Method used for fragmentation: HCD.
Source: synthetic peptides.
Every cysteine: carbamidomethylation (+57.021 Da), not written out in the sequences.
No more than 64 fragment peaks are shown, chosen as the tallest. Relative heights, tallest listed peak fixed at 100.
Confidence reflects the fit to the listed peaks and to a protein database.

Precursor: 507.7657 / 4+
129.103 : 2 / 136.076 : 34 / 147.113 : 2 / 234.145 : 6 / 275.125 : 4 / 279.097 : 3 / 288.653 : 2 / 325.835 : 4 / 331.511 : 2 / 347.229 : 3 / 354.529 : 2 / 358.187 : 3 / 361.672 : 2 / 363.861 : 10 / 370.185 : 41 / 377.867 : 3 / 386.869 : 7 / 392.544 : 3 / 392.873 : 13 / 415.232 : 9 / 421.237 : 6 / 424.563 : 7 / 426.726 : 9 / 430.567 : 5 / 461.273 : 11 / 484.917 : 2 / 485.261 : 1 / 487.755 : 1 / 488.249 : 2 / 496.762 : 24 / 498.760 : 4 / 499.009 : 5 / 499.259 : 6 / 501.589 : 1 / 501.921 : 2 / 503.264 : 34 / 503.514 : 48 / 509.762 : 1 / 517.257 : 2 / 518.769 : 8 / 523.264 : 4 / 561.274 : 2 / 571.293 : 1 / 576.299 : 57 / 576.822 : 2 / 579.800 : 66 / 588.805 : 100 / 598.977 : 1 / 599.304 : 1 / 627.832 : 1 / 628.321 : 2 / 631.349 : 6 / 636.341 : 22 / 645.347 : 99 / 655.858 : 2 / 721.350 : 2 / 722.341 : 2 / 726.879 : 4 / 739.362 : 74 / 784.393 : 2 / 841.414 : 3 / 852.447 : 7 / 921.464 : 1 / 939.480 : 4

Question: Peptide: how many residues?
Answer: The peptide has 18 residues.

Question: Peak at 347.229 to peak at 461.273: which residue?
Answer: Subtraction gives 114.044, which matches the residue mass of asparagine (N) (114.043).

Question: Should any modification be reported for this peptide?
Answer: No, none.

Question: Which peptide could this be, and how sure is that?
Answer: HHLKHGPNAPSLYDNLSK - 0.99

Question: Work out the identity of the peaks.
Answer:
- y1-H2O, 129.103
- imm. Y, 136.076
- y1, 147.113
- y2, 234.145
- b2, 275.125
- int. YD, 279.097
- y5++, 288.653
- b9+++, 331.511
- y3, 347.229
- y6-NH3++, 361.672
- b10+++, 363.861
- y6++, 370.185
- b11+++, 392.873
- y7++, 426.726
- b12+++, 430.567
- y4, 461.273
- b13+++, 484.917
- b9-H2O++, 487.755
- b9-NH3++, 488.249
- b9++, 496.762
- precursor-H2O++++, 503.264
- precursor-NH3++++, 503.514
- y9-H2O++, 509.762
- y9++, 518.769
- b14+++, 523.264
- b15+++, 561.274
- y5, 576.299
- b11-H2O++, 579.800
- b11++, 588.805
- b16+++, 598.977
- b5-NH3, 636.341
- b12++, 645.347
- y6-H2O, 721.350
- y6-NH3, 722.341
- b13++, 726.879
- y6, 739.362
- b14++, 784.393
- b15++, 841.414
- y7, 852.447
- y8, 939.480

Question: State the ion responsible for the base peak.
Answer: The ion at m/z 588.805 is b11++, corresponding to the first 11 residues (HHLKHGPNAPS), charge 2+.

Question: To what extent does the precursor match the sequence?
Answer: The m/z calculates to 507.7657, so the error is 0.0 ppm.

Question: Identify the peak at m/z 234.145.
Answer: The peak at m/z 234.145 is the ion y2, which here means the last 2 residues (SK), charge 1+.